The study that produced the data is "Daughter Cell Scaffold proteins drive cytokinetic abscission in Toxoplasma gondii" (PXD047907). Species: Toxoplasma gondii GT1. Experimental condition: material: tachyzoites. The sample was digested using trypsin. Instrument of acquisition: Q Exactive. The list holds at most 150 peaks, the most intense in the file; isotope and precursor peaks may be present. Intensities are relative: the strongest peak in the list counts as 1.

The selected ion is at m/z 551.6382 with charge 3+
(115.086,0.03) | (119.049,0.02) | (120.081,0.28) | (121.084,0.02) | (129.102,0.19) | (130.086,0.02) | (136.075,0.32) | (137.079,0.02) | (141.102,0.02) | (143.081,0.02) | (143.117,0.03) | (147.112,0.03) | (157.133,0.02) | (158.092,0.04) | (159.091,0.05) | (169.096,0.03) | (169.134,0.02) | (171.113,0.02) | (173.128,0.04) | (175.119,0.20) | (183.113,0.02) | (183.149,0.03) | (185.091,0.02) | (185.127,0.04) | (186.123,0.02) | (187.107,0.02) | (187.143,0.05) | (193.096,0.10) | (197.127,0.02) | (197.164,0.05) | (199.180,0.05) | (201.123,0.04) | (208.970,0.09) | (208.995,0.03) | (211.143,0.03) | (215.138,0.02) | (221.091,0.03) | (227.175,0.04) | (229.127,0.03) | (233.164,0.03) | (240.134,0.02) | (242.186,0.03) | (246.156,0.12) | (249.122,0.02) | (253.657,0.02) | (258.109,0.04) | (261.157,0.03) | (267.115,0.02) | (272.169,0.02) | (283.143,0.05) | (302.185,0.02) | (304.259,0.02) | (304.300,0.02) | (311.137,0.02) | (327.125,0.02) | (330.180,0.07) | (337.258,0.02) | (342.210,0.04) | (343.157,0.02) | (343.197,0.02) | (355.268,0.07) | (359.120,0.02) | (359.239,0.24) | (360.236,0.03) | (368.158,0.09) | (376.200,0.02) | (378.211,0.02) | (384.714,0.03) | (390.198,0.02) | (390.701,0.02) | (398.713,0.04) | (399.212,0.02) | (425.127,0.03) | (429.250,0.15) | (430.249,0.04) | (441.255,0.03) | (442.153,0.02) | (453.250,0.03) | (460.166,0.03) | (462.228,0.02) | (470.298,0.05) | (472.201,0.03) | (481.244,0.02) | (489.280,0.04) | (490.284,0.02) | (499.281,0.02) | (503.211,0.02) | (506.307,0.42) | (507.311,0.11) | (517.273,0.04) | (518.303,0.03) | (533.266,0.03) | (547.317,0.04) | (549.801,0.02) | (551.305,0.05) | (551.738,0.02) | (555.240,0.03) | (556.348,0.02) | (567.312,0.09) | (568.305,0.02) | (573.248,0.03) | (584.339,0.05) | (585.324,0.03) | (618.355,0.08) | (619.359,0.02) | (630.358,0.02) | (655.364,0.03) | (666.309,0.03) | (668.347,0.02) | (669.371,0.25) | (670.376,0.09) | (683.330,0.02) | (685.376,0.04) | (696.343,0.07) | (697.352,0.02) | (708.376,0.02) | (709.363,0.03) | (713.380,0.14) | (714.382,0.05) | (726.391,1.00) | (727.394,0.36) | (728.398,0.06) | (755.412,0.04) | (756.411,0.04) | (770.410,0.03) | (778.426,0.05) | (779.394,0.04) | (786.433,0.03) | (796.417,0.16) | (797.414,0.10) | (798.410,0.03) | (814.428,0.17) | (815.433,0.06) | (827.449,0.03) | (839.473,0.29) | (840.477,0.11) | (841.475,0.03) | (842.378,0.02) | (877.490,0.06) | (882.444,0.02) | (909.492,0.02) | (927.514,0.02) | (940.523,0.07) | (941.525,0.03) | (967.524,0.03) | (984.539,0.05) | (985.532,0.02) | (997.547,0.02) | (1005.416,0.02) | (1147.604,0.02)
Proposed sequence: KIIDNETLGYFLAR
Confidence in the match: confident
Next best: none in contention
PTMs: none
Formula: C76H121N19O22
Theoretical neutral mass: 1651.8934 Da
Bond coverage: 12 of 13
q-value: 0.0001
Organism: Toxoplasma gondii
Ion assignments: 120.081 -> imm(F) | 121.084 -> imm(F) iso1 | 136.075 -> imm(Y) | 137.079 -> imm(Y) iso1 | 143.117 -> internal-LG-CO | 157.133 -> internal-LA-CO | 158.092 -> y1-NH3 | 169.134 -> b3-H2O 2+ | 171.113 -> internal-LG | 175.119 -> y1 | 185.127 -> internal-LA | 187.143 -> internal-TL-CO | 193.096 -> internal-GY-CO | 197.127 -> internal-TL-H2O | 199.180 -> internal-II-CO | 215.138 -> internal-TL | 221.091 -> internal-GY | 227.175 -> internal-II | 229.127 -> y2-NH3 | 233.164 -> internal-FL-CO | 242.186 -> b2 | 246.156 -> y2 | 253.657 -> y4 2+ | 261.157 -> internal-FL | 283.143 -> internal-YF-CO | 311.137 -> internal-YF | 337.258 -> b3-H2O | 342.210 -> y3-NH3 | 355.268 -> b3 | 359.120 -> internal-DNE | 359.239 -> y3 | 368.158 -> internal-GYF | 398.713 -> b7-H2O 2+ | 399.212 -> b7-H2O 2+ iso1 | 460.166 -> internal-DNET | 470.298 -> b4 | 472.201 -> internal-IDNE | 481.244 -> internal-LGYF | 489.280 -> y4-NH3 | 490.284 -> y4-NH3 iso1 | 506.307 -> y4 | 507.311 -> y4 iso1 | 556.348 -> a5 | 567.312 -> b5-NH3 | 584.339 -> b5 | 669.371 -> y5 | 670.376 -> y5 iso1 | 709.363 -> y6-NH3 | 713.380 -> b6 | 714.382 -> b6 iso1 | 726.391 -> y6 | 727.394 -> y6 iso1 | 728.398 -> y6 iso2 | 786.433 -> a7 | 796.417 -> b7-H2O | 797.414 -> b7-H2O iso1 | 814.428 -> b7 | 815.433 -> b7 iso1 | 839.473 -> y7 | 840.477 -> y7 iso1 | 841.475 -> y7 iso2 | 927.514 -> b8 | 940.523 -> y8 | 941.525 -> y8 iso1 | 984.539 -> b9 | 1147.604 -> b10